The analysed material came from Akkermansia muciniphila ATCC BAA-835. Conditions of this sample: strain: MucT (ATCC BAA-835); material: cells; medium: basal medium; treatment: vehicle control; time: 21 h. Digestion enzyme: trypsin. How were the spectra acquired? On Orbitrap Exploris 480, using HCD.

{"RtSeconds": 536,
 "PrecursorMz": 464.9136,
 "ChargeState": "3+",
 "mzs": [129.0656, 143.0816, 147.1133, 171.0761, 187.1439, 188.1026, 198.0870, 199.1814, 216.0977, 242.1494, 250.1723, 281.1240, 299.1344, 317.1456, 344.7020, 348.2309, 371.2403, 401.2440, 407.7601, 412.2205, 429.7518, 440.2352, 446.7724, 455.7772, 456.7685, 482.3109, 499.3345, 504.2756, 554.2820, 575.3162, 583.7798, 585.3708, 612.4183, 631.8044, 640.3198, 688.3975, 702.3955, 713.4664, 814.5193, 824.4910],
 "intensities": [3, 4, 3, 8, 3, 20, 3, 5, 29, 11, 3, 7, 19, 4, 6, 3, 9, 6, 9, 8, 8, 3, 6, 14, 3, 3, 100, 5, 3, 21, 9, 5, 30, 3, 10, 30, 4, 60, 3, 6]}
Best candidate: LIFRGDHNQHR (90%)
Calculated monoisotopic mass: 1391.7171 Da; Mass error: +1.4 ppm; Share of listed intensity explained: 8%; Protein: Ribonuclease G (Amuc_0541, B2UP09); Residues: 485-495; Protein's organism: Akkermansia muciniphila; Order taken from the database: F3-D6, Q9-R11
Identified fragments: 640.3198 [y10++], 583.7798 [y9++], 199.1814 [a2], 702.3955 [b6], 554.2820 [y4], 440.2352 [y3], 631.8044 [y10-NH3++]
Likely co-fragmented peptide: NTTIPVRK/2 at m/z 464.78, with 147.1133 [y1], 216.0977 [b2], 317.1456 [b3], 499.3345 [y4], 612.4183 [y5], 713.4664 [y6]